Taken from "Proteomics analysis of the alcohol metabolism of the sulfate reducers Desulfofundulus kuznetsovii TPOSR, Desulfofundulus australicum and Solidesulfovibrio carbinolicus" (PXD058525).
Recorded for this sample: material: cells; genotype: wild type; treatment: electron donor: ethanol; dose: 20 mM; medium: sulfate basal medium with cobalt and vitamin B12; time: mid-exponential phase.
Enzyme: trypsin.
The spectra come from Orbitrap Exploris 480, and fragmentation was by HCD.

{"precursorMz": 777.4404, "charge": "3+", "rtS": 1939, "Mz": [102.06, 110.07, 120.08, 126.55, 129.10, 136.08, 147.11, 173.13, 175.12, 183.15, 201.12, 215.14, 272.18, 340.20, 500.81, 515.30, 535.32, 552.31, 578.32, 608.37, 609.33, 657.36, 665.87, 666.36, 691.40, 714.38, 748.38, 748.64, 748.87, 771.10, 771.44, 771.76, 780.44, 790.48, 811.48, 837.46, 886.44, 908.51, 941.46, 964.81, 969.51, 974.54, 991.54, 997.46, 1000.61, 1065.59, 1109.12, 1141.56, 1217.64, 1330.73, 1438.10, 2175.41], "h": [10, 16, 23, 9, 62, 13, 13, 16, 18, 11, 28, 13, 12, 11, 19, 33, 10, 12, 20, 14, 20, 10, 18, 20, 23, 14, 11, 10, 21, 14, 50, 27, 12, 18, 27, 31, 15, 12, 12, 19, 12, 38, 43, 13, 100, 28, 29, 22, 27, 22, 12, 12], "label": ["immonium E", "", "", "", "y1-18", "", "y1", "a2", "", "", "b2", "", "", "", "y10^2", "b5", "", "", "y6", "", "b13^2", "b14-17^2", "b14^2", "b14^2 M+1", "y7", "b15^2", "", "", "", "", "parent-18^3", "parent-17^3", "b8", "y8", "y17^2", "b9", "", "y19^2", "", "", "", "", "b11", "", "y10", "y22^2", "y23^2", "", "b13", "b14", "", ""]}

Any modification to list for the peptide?
None.

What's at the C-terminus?
K, that is, lysine.

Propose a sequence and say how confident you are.
#1 ISSARPPAGPGPELPLVLSVTSGK: highly likely

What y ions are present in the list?
y1, y6, y7, y8, y10, y17, y19, y22 and y23.

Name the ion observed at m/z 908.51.
At m/z 908.51 the ion is y19^2, which denotes the last 19 residues (PPAGPGPELPLVLSVTSGK), charge 2+.

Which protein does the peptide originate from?
Flagellar synthesis regulator FleN (C3Y92_11515, A0A4P6HMG4, Solidesulfovibrio carbinolicus), residues 5 to 28.